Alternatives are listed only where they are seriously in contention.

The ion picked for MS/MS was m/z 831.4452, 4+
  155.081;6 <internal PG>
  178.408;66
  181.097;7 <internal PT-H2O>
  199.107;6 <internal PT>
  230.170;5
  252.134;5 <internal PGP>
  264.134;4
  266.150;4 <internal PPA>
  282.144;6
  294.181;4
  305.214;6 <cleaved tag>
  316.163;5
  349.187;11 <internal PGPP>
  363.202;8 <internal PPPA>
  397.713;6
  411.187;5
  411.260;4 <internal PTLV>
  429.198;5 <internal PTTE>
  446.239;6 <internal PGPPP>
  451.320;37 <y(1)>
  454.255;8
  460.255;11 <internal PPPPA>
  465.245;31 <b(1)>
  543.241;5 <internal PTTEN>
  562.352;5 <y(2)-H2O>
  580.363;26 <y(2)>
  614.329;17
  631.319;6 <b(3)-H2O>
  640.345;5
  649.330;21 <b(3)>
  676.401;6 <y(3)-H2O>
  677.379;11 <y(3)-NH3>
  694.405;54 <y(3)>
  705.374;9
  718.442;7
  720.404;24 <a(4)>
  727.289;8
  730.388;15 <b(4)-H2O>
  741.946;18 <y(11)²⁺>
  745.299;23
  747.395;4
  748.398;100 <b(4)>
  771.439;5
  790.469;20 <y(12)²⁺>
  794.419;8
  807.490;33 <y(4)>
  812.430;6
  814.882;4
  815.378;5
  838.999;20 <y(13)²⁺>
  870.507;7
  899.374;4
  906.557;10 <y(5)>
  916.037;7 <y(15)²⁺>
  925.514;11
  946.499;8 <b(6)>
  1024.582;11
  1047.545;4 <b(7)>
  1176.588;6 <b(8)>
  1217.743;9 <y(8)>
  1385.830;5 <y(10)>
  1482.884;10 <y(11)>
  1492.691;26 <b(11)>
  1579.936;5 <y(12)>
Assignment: [TMTpro]-C[Carbamidomethyl]PSVPTTENSDPGPPPPAPTLVINEK[TMTpro] [very high, 99%]
PTMs: a TMTpro tag on the N-terminus, carbamidomethylation on C1 and a TMTpro tag on K26
Chemical formula: C134[13C]14H238N32[15N]4O47S
Calculated mass: 3321.7412 Da
Precursor error: +3.2 ppm
Explained intensity: 71%
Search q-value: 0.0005
Protein match: DNA-directed RNA polymerase III subunit RPC3 (POLR3C, Q9BUI4)
Location: 160-185
Species: Homo sapiens
Order taken from the database: P2-S3, P5-T6, N9-D11, P12-G13, P17-A18, P19-L21

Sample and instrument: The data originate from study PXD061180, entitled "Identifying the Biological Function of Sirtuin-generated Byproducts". The sample was obtained from Homo sapiens. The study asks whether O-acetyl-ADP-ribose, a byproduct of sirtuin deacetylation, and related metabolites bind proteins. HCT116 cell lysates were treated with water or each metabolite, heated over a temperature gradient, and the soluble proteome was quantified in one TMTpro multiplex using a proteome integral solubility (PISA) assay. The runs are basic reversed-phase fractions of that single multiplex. Digestion of the proteins employed trypsin. Instrument = Orbitrap Fusion Lumos; fragmentation = HCD.